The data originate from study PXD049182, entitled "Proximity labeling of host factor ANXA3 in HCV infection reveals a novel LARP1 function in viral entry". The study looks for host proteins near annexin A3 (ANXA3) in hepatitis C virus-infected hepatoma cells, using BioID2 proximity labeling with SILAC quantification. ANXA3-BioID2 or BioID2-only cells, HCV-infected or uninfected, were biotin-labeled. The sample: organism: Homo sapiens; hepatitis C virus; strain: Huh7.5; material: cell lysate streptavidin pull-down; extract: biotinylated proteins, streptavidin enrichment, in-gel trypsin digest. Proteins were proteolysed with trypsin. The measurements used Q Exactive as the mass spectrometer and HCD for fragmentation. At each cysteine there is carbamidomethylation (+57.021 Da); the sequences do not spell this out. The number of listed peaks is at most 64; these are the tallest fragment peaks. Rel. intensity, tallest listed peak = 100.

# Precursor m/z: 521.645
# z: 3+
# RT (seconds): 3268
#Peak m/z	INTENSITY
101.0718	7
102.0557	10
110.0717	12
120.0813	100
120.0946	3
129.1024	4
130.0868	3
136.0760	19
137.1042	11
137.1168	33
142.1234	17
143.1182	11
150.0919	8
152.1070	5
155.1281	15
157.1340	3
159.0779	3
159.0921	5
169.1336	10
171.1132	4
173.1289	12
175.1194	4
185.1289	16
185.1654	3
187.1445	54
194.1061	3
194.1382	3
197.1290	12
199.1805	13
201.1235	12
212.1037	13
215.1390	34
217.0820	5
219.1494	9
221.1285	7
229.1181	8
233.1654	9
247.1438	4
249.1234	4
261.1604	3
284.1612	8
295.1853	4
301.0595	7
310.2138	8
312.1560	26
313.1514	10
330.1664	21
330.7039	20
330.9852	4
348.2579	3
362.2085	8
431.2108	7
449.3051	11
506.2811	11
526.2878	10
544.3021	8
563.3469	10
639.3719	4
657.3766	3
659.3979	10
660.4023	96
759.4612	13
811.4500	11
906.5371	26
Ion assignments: {"y1": 155.1281, "y3": 348.2579, "y4": 449.3051, "y5": 563.3469, "y6": 660.4023, "y6^2": 330.7039, "y7": 759.4612, "y8": 906.5371, "b2": 215.1390, "b5": 544.3021, "b6": 657.3766, "y1-H2O": 137.1168, "b2-H2O": 197.1290, "b3-H2O": 310.2138, "b5-H2O": 526.2878, "b6-H2O": 639.3719, "a2": 187.1445, "internal TG": 159.0779, "internal GK[Label:13C(6)15N(2)]": 194.1382, "internal LD-CO": 201.1235, "internal PN": 212.1037, "internal DT": 217.0820, "internal FV-CO": 219.1494, "internal LD": 229.1181, "internal IF-CO": 233.1654, "internal FV": 247.1438, "internal IF": 261.1604, "internal TGK[Label:13C(6)15N(2)]": 295.1853, "internal TLD-H2O": 312.1560, "internal PNT": 313.1514, "internal TLD": 330.1664, "internal TIF": 362.2085, "internal TLDT": 431.2108, "internal PNTGK[Label:13C(6)15N(2)]": 506.2811, "imm. F": 120.0813}
Suggested sequence: LTLDTIFVPNTGK[Label:13C(6)15N(2)]K[Label:13C(6)15N(2)]
ID confidence: high
Chemical formula: C59[13C]12H119N13[15N]4O21
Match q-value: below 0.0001
Observed mass: 1561.913 Da
Order taken from the database: L1-T2, L3-T5, G12-K13